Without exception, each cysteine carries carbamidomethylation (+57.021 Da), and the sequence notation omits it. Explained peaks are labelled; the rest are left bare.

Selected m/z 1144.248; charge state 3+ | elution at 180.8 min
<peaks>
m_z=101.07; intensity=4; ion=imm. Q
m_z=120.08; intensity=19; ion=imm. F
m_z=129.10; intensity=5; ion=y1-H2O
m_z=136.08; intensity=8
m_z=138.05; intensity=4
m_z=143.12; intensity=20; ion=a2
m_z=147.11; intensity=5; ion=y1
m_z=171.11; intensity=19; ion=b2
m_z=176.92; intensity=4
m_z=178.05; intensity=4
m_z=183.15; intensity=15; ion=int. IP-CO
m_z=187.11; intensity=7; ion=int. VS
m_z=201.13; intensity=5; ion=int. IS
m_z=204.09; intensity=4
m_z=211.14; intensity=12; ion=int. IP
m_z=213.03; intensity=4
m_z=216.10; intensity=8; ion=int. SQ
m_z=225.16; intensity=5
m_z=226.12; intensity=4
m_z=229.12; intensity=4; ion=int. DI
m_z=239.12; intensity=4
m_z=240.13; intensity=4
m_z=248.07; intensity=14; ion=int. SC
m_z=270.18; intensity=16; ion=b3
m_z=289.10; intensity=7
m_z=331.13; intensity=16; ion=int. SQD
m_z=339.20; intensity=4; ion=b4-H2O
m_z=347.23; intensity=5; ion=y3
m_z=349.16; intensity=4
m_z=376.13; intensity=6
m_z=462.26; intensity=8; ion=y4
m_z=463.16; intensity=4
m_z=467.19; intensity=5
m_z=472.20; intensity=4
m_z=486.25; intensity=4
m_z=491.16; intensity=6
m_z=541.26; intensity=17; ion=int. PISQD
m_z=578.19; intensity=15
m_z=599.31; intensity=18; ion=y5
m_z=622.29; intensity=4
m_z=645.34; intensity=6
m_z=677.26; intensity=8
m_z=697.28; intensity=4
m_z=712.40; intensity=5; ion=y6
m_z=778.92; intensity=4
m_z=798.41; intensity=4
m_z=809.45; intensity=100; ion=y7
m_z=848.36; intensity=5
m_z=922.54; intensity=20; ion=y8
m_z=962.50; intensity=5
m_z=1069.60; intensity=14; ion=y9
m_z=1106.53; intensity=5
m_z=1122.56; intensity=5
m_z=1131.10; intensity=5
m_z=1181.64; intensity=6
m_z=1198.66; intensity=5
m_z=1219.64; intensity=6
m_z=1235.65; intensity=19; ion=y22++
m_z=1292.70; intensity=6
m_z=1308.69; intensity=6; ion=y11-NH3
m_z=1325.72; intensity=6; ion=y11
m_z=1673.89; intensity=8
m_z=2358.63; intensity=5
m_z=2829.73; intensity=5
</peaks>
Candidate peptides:
1. GLVSCQ[+0.9840]SDIPISQDGSLSFLQQFLPLHDSLK | weak, 45%
2. GLVSCQSDIPISQDGSLSFLQQFLPLHDSLK isolated at M+1 | weak, 40%
Species: Homo sapiens

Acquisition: organism=Homo sapiens. The sample: material: purified centrosomes; extract: centrosome fraction; method: nanoLC-MS/MS, Q Exactive. Digestion: trypsin. The method of fragmentation was HCD.